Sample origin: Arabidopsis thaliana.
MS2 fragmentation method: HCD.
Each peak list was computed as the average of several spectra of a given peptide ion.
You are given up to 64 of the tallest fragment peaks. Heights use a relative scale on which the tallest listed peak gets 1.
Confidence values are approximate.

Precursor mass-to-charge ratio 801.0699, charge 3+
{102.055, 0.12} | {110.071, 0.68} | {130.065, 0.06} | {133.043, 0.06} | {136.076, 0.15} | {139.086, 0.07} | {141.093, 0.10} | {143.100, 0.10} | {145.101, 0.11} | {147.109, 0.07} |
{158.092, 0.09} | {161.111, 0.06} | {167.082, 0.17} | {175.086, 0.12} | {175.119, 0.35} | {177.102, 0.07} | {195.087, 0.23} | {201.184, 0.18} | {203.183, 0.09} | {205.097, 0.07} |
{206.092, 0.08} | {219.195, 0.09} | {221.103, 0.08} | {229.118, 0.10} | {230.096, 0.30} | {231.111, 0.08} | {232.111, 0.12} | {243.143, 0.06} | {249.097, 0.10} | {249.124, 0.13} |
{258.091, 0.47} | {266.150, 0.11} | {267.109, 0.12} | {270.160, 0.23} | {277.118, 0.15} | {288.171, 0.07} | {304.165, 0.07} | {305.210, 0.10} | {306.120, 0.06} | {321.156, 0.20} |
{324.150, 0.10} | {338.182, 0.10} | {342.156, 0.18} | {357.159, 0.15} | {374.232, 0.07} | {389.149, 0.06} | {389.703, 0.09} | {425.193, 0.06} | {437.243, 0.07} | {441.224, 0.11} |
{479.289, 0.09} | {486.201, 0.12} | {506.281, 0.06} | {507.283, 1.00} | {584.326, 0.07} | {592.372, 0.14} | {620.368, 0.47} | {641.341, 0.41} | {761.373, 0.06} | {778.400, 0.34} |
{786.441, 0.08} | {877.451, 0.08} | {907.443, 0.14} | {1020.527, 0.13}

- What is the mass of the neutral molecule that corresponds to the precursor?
  2400.188 Da, the result of (m/z minus 1.00728) times 3.

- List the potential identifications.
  {"(+304.21)-W(+15.99)IPC(+57.02)VEFELEHGFVYR": "99%"}

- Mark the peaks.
  102.055 [imm(E)], 110.071 [imm(H)], 133.043 [imm(C(cam))], 136.076 [imm(Y)], 158.092 [y1-NH3], 175.119 [y1], 177.102 [int(GF-CO)], 195.087 [int(HG)], 205.097 [int(GF)], 229.118 [int(VE)], 230.096 [int(PC(+57.02)-CO)], 249.097 [int(EH-H2O)], 249.124 [int(EF-CO)], 258.091 [int(PC(+57.02))], 267.109 [int(EH)], 277.118 [int(EF)], 304.165 [int(GFV)], 305.210 [tag ion], 321.156 [y2-NH3], 338.182 [y2], 342.156 [int(HGF)], 357.159 [int(PC(+57.02)V)], 389.149 [int(C(+57.02)VE)], 389.703 [y6++], 441.224 [int(HGFV)], 479.289 [a1], 486.201 [int(PC(+57.02)VE)], 507.283 [b1], 584.326 [y4], 592.372 [a2], 620.368 [b2], 641.341 [y5], 761.373 [y6-NH3], 778.400 [y6], 877.451 [b4], 907.443 [y7], 1020.527 [y8]

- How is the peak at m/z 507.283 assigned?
  The peak at m/z 507.283 comes from b1, that is, the first residue (W), charge 1+.

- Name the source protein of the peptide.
  Ribulose bisphosphate carboxylase small subunit 2B, chloroplastic (RBCS-2B, P10797), residues 93 to 108; the same sequence is also encoded elsewhere (other genes: 3).

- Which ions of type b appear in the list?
  b1, b2 and b4.

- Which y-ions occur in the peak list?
  y1, y2, y4, y5, y6, y7 and y8.